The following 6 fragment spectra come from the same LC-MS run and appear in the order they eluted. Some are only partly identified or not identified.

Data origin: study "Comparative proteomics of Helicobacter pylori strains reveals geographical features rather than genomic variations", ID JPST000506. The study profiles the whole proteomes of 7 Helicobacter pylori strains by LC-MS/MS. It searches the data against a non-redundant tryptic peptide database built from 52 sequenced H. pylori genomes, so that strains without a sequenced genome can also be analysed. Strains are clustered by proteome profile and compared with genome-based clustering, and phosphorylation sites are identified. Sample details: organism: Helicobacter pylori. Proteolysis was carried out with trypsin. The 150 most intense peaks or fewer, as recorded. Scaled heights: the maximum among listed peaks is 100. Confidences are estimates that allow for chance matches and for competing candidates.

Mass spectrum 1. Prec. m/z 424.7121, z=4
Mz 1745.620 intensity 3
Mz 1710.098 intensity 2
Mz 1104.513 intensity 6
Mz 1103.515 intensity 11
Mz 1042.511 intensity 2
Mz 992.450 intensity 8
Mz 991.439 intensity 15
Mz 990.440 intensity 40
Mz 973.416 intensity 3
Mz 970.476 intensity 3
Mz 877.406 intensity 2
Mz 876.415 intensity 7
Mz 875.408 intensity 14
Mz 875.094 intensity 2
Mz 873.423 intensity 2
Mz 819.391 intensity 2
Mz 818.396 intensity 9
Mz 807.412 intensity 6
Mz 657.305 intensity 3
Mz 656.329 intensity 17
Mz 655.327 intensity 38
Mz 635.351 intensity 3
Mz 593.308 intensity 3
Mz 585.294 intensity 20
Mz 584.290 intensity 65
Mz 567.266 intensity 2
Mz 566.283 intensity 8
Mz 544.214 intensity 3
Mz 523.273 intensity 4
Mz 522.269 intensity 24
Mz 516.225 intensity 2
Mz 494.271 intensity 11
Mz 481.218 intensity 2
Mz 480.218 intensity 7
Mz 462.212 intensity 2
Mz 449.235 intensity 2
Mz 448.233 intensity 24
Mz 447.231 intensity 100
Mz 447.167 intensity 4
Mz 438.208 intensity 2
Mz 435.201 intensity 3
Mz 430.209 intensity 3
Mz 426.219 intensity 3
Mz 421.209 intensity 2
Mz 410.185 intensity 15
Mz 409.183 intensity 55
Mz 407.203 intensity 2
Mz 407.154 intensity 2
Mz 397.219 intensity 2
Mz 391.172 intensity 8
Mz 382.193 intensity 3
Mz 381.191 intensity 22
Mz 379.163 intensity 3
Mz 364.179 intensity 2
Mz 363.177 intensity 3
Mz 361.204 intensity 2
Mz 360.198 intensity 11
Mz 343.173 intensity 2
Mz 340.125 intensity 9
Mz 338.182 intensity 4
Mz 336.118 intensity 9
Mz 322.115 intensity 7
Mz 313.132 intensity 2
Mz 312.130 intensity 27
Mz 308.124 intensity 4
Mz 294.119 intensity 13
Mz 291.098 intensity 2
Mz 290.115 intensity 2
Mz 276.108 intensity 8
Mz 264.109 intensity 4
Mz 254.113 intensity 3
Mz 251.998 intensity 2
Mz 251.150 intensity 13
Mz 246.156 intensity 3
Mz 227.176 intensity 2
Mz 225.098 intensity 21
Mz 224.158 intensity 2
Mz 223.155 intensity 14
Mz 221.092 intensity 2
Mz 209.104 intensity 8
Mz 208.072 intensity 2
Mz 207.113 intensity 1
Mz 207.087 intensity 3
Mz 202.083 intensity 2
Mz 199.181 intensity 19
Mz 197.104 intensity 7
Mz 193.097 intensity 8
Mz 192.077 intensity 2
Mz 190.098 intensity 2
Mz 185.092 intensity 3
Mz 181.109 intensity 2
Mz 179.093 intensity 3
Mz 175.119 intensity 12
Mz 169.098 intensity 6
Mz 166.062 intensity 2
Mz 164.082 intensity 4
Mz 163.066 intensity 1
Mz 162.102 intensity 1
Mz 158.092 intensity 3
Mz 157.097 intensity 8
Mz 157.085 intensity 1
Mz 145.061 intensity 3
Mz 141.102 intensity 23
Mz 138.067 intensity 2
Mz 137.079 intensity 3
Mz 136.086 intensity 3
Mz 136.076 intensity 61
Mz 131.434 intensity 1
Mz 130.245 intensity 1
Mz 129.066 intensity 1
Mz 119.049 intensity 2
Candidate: APSSHIIN[+0.9840]GYAHSNAR - 0.90
Fragment assignments:
Imm-Y: 136.076
Imm-Y isotope: 137.079
a2: 141.102
int PS-CO: 157.097
y1-NH3: 158.092
b2: 169.098
y1: 175.119
int AH-CO: 181.109
int PS: 185.092
int GY-CO: 193.097
int SH-CO: 197.104
int II-CO: 199.181
int SN: 202.083
int SH-H2O: 207.087
int AH: 209.104
int GY: 221.092
int HI-CO: 223.155
int HI-CO isotope: 224.158
int SH: 225.098
int II: 227.176
y2: 246.156
int HI: 251.150
int SSH-H2O: 294.119
int SSH: 312.130
int SSH isotope: 313.132
int N[+0.9840]GY: 336.118
int SHI: 338.182
y3-NH3: 343.173
y3: 360.198
y3 isotope: 361.204
int N[+0.9840]GYA: 407.154
int PSSH: 409.183
int PSSH isotope: 410.185
y4-NH3: 430.209
y8++: 438.208
y4: 447.231
y4 isotope: 448.233
y4 2nd isotope: 449.235
b5-H2O: 462.212
b5: 480.218
b5 isotope: 481.218
int PSSHI: 522.269
int PSSHI isotope: 523.273
y5-H2O: 566.283
y5-NH3: 567.266
y5: 584.290
y5 isotope: 585.294
b6: 593.308
int PSSHII: 635.351
y6: 655.327
y6 isotope: 656.329
y7: 818.396
y8: 875.408
y8 isotope: 876.415
y9-NH3: 973.416
y9: 990.440
y9 isotope: 991.439
y9 2nd isotope: 992.450
y10: 1103.515
y10 isotope: 1104.513

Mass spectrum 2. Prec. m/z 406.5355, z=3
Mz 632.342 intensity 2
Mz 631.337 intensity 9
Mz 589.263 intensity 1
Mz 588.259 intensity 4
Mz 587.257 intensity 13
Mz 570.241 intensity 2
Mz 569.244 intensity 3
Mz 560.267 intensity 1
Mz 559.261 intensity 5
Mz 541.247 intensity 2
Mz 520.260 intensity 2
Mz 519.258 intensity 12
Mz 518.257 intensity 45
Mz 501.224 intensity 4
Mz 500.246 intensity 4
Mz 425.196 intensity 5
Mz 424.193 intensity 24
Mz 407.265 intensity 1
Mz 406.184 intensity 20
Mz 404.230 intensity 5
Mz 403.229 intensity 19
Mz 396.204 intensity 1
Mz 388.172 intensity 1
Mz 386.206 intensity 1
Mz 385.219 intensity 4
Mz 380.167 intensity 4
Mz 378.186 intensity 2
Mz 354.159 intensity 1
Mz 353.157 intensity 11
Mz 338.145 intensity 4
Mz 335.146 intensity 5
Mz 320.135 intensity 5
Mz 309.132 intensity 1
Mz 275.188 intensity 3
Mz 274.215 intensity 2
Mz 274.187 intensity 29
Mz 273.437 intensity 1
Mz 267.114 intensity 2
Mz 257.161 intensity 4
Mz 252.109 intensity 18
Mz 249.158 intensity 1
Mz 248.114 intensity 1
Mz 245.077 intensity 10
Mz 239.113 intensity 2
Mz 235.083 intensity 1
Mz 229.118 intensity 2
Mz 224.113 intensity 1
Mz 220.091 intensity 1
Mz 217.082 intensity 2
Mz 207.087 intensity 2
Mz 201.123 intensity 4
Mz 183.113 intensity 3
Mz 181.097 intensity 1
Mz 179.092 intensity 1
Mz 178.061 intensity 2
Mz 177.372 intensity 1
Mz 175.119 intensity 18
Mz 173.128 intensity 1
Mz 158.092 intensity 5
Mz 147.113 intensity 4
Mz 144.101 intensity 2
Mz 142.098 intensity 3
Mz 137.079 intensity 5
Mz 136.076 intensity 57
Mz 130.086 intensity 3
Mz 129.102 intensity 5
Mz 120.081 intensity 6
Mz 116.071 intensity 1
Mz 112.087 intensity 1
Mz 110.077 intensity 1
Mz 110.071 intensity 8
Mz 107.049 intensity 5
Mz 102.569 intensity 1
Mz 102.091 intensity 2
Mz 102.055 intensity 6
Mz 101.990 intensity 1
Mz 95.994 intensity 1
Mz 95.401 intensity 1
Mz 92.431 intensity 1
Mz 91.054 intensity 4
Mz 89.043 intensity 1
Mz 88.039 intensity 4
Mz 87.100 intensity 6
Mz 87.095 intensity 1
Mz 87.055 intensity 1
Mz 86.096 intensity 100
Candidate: [+57.0215]-GHTAYLDEVR - 0.50; else GH[+57.0215]TAYLDEVR - 0.20
Fragment assignments (best match):
Imm-L/I: 86.096
a1: 87.055
Imm-L/I isotope: 87.100
Imm-D: 88.039
Imm-D isotope: 89.043
Imm-E: 102.055
Imm-H: 110.071
Imm-R-NH3: 112.087
Imm-Y: 136.076
Imm-Y isotope: 137.079
y1-NH3: 158.092
y1: 175.119
int LD-CO: 201.123
int DE-CO: 217.082
a2: 224.113
int LD: 229.118
int HT: 239.113
int DE: 245.077
b2: 252.109
y2-NH3: 257.161
y2: 274.187
y2 isotope: 275.188
b3-H2O: 335.146
b3: 353.157
b3 isotope: 354.159
y3-H2O: 385.219
y3-NH3: 386.206
y3: 403.229
y3 isotope: 404.230
b4: 424.193
b4 isotope: 425.196
y4-H2O: 500.246
y4: 518.257
y4 isotope: 519.258
y4 2nd isotope: 520.260
a5: 559.261
a5 isotope: 560.267
b5-H2O: 569.244
b5: 587.257
b5 isotope: 588.259
b5 2nd isotope: 589.263
y5: 631.337
y5 isotope: 632.342

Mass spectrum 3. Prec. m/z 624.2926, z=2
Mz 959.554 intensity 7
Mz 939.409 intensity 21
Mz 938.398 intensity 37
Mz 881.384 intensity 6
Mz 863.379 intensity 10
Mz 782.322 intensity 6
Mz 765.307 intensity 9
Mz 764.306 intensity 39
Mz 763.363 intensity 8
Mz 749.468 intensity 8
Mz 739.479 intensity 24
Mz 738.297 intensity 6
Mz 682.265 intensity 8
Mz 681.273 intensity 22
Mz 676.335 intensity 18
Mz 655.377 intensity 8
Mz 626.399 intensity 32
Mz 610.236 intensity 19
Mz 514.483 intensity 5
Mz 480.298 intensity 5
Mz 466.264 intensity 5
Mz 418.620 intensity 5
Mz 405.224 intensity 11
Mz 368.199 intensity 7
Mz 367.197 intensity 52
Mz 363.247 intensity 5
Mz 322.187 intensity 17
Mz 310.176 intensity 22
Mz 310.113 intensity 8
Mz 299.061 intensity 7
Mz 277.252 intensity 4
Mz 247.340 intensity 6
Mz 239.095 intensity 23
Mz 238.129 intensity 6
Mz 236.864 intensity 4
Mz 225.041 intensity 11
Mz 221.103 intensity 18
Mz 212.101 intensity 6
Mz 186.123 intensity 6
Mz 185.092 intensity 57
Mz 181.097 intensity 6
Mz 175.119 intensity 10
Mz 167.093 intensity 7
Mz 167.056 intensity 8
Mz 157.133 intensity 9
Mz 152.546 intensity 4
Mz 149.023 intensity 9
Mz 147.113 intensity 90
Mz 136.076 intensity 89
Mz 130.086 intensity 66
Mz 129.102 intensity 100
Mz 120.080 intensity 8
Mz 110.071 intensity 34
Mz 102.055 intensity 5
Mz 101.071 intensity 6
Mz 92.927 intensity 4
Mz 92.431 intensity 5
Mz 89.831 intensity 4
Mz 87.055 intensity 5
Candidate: H[+57.0215]DWNATVGYK - 0.30; else [+57.0215]-HDWNATVGYK - 0.25; else HD[+57.0215]WNATVGYK - 0.20
Fragment assignments (best match):
Imm-N: 87.055
Imm-H: 110.071
y1-H2O: 129.102
y1-NH3: 130.086
Imm-Y: 136.076
y1: 147.113
a1: 167.093
b2: 310.113
y2: 310.176
y3: 367.197
y3 isotope: 368.199
y4: 466.264
b4: 610.236
b5: 681.273
b6-H2O: 764.306
b6-H2O isotope: 765.307
b6: 782.322
b7-H2O: 863.379
b7: 881.384

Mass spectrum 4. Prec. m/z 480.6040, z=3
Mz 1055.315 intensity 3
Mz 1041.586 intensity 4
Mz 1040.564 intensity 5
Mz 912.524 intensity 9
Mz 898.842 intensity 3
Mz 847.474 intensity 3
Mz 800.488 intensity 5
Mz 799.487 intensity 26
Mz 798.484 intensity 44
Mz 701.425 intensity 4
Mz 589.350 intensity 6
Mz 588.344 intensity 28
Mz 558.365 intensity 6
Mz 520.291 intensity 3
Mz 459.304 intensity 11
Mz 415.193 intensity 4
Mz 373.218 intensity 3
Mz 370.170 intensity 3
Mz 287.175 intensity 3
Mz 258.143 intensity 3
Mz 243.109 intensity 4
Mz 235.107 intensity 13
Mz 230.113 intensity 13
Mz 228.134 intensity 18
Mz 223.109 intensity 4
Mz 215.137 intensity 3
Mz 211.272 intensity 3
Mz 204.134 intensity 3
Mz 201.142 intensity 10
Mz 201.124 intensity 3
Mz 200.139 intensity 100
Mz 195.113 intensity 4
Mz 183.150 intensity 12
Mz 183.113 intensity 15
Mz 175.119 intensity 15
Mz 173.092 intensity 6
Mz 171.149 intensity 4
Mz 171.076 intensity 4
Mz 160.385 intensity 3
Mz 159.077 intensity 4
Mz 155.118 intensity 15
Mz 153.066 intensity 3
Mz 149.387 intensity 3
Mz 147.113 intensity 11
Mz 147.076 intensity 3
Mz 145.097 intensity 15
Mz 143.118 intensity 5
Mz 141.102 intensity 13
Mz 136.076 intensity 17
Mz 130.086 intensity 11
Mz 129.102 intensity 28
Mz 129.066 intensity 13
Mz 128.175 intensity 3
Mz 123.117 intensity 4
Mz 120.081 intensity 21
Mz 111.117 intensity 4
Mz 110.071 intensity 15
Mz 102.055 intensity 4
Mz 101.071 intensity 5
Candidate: NITAGANPIEVK[+57.0215]R - 0.70
Fragment assignments:
int AG-CO: 101.071
Imm-E: 102.055
int AG: 129.066
int TA-CO: 145.097
int TA: 173.092
y1: 175.119
a2: 200.139
a2 isotope: 201.142
int IT: 215.137
b2: 228.134
int TAG: 230.113
int GAN: 243.109
y3: 459.304
y4: 588.344
y4 isotope: 589.350
y5: 701.425
y6: 798.484
y6 isotope: 799.487
y6 2nd isotope: 800.488
y7: 912.524

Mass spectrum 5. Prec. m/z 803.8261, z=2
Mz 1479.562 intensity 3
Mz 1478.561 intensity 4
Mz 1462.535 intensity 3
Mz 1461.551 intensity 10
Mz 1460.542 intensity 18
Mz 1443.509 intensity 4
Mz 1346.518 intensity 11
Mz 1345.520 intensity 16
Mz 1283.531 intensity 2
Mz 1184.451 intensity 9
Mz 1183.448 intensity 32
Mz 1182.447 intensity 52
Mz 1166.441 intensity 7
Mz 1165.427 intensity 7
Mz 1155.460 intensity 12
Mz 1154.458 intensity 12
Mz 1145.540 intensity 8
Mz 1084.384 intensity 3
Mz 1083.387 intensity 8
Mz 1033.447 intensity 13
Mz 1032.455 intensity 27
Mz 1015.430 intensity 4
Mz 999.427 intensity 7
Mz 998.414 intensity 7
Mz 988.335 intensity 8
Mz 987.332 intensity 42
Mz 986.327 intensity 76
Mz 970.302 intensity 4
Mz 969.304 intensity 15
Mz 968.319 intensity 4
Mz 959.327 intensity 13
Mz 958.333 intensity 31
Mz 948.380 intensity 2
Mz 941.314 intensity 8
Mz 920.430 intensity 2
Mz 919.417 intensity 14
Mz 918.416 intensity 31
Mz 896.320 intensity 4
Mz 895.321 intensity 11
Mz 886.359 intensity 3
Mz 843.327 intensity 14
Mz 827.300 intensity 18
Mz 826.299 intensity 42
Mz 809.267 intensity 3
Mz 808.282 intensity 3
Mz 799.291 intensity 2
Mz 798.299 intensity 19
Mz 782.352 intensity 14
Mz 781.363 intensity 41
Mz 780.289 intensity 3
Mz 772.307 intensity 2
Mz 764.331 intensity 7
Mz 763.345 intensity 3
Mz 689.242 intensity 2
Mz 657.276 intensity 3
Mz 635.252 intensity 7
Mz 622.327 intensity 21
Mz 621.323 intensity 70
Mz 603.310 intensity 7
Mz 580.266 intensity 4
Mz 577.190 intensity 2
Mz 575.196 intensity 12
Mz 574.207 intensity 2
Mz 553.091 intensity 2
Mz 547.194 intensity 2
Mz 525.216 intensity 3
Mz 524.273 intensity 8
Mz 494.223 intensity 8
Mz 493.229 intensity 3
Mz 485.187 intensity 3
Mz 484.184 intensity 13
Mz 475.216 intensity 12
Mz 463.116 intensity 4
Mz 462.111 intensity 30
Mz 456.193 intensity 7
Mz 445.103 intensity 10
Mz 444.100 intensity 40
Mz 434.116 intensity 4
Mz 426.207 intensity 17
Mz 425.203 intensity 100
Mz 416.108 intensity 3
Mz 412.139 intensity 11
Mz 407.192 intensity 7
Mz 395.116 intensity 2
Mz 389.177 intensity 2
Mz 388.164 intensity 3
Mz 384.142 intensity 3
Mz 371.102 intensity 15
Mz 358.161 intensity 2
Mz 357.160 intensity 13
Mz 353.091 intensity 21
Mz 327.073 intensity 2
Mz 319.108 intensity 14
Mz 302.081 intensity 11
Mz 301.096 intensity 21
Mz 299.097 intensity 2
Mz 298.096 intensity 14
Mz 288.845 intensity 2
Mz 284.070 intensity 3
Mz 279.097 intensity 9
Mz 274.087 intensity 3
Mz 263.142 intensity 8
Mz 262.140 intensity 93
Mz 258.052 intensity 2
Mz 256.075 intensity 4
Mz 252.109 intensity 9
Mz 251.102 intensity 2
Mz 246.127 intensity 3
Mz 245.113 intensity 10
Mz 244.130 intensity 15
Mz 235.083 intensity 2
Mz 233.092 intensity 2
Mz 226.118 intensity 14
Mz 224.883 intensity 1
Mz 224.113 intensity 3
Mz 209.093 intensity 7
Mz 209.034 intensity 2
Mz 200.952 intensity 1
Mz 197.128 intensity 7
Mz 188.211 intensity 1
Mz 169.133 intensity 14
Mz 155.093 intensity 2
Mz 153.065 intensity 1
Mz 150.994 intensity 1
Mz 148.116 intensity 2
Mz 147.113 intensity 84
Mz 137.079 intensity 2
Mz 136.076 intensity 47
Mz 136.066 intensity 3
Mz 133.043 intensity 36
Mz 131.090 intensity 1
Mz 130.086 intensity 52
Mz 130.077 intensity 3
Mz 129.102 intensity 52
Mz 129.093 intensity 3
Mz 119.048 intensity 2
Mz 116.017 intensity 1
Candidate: no peptide assigned

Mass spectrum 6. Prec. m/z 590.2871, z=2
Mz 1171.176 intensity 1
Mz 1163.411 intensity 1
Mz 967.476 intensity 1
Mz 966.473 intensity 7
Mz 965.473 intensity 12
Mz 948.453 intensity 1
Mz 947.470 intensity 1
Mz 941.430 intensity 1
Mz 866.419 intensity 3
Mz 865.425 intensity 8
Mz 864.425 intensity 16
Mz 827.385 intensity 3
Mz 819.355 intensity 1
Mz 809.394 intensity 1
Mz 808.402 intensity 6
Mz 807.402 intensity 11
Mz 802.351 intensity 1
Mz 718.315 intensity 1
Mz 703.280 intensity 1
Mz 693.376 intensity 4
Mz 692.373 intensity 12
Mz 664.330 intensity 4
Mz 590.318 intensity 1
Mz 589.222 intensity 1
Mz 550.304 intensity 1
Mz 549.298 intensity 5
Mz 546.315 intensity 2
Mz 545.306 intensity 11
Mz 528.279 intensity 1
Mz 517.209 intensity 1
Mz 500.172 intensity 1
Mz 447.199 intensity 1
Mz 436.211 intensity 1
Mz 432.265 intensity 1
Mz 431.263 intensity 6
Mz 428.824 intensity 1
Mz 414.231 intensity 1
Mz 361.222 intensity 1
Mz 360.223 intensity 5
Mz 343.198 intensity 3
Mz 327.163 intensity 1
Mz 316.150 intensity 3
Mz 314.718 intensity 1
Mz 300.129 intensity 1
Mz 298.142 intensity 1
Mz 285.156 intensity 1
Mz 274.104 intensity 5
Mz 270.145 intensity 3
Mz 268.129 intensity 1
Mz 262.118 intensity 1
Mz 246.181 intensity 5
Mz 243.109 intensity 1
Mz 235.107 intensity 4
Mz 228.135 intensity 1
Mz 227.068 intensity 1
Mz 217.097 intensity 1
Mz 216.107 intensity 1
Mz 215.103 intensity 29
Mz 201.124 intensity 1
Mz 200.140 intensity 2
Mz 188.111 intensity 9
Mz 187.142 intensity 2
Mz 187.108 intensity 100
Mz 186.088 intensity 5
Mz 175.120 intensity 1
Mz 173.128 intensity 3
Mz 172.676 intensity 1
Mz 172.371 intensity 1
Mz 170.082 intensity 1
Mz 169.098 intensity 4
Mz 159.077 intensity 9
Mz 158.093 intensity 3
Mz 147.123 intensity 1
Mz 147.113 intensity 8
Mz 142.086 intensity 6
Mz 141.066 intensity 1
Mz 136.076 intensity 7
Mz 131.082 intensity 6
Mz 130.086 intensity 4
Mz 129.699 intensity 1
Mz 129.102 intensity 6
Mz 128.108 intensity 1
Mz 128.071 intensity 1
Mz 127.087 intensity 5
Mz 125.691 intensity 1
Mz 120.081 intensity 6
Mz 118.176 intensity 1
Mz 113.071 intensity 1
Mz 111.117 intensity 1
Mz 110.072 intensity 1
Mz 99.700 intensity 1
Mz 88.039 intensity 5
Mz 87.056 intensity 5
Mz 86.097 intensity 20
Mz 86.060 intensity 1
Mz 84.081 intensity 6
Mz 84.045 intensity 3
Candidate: DVTGN[+0.9840]FNANVK - 0.99
Fragment assignments:
Imm-K-NH3: 84.081
Imm-N: 87.056
a1: 88.039
Imm-F: 120.081
y1-H2O: 129.102
y1-NH3: 130.086
int TG-CO: 131.082
int TG-H2O: 141.066
y1: 147.113
int NA-CO: 158.093
int TG: 159.077
int VT-CO: 173.128
int NA: 186.088
a2: 187.108
a2 isotope: 188.111
int VT: 201.124
b2: 215.103
b2 isotope: 216.107
y2: 246.181
int FN: 262.118
int TGN[+0.9840]: 274.104
int ANV: 285.156
b3-H2O: 298.142
int NAN: 300.129
b3: 316.150
y3-NH3: 343.198
y3: 360.223
y4-NH3: 414.231
y4: 431.263
y4 isotope: 432.265
int FNAN: 447.199
y5-NH3: 528.279
y5: 545.306
y6: 692.373
y6 isotope: 693.376
y7: 807.402
y7 isotope: 808.402
y8: 864.425
y8 isotope: 865.425
y9-H2O: 947.470
y9-NH3: 948.453
y9: 965.473
y9 isotope: 966.473
y9 2nd isotope: 967.476